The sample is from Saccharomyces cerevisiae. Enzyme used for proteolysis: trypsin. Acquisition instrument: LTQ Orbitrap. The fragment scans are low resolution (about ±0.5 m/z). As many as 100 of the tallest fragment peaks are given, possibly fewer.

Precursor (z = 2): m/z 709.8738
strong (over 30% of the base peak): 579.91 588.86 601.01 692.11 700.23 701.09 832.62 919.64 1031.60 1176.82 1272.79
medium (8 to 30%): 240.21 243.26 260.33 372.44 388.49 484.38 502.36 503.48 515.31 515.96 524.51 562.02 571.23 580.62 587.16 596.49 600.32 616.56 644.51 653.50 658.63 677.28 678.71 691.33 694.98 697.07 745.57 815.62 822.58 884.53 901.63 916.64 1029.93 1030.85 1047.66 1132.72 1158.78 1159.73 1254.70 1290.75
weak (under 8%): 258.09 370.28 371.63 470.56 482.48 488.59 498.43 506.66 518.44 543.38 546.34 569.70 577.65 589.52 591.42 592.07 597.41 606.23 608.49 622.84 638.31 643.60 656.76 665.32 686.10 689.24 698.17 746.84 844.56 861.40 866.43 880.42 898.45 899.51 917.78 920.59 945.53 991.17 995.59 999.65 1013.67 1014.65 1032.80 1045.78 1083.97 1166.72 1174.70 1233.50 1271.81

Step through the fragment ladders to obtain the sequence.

The precursor at m/z 709.8738, charge 2+, has a neutral mass of 1417.733 Da.

y ladder as read from the C-terminus, with water plus a proton (19.018) as the base:
y2 260.33: +241.31 = a mass that would fit K/Q + L/I
y3 388.49: +128.16 = K/Q
y4 503.48: +114.99 = D
y5 616.56: +113.08 = L/I
y6 745.57: +129.01 = E
y7 832.62: +87.05 = S
y8 919.64: +87.02 = S
y9 1047.66: +128.02 = K/Q
y10 1176.82: +129.16 = E
From the final y ion to the full peptide (MH+): 241.92 = a mass that would fit E + L/I, or K/Q + N

From the N-terminus, the b series, with one proton (1.007) as its origin:
b2 243.26: +242.25 = a mass that would fit E + L/I, or K/Q + N
b3 372.44: +129.18 = E
b? 916.64: +544.20 = a gap, left open
b? 1031.60: +114.96 = D
b? 1159.73: +128.13 = K/Q
b? 1272.79: +113.06 = L/I
How far from the last b ion to MH+ minus water? 127.94 = K/Q

The steps fix (242.25 Da)E(K/Q)SSELD(K/Q)L(K/Q), where a mass stands for residues that they leave open. Read L as L or I.

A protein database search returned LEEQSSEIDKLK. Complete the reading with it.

LE accounts for the 242.25 gap (calc. 242.127).
Peptide mass: 1417.730 Da (calculated).

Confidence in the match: confident, 99%
Assignments:
260.33 → y2
388.49 → y3
503.48 → y4
616.56 → y5
745.57 → y6
832.62 → y7
919.64 → y8
1047.66 → y9
524.51 → y9(2+)
1176.82 → y10
588.86 → y10(2+)
653.50 → y11(2+)
243.26 → b2
372.44 → b3
916.64 → b8
1031.60 → b9
1159.73 → b10
1272.79 → b11
815.62 → y7-NH3
901.63 → y8-H2O
1158.78 → y10-H2O
482.48 → b4-H2O
1013.67 → b9-H2O
1014.65 → b9-NH3
1254.70 → b11-H2O
917.78 → b8 iso1
920.59 → y8 iso1
1032.80 → b9 iso1